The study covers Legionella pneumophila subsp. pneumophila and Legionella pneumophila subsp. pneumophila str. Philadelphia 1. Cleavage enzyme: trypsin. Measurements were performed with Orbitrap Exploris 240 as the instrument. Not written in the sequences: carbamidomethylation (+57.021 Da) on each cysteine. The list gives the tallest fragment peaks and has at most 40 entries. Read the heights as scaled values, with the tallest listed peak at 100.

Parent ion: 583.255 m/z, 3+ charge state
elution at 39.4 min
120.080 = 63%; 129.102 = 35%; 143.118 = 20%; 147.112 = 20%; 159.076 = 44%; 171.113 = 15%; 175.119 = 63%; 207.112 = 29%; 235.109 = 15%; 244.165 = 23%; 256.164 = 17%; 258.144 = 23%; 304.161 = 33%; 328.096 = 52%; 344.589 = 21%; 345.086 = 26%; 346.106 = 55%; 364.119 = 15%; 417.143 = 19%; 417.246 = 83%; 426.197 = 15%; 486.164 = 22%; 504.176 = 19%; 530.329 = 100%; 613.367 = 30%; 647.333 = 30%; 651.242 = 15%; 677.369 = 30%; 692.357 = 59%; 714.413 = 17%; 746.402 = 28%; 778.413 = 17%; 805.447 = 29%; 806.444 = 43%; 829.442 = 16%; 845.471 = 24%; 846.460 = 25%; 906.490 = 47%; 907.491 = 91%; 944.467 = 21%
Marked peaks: 175.119 [y1], 304.161 [y2], 417.246 [y3], 530.329 [y4], 677.369 [y5], 778.413 [y6], 364.119 [b3], 613.367 [y5-CH4SO], 714.413 [y6-CH4SO], 829.442 [y7-CH4SO], 944.467 [y8-CH4SO], 346.106 [b3-H2O], 417.143 [b4-H2O], 504.176 [b5-H2O], 651.242 [b6-H2O], 120.080 [immonium F]
Candidate: ESM(+15.99)ASFADDTM(+15.99)IIER
P(correct): 0.99
Mods: oxidation on M3 and oxidation on M11
Molecular formula: C71H114N18O29S2
Bond coverage: 7 of 14
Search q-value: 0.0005
Taxon: Legionella pneumophila
Neutral mass: 1746.743 Da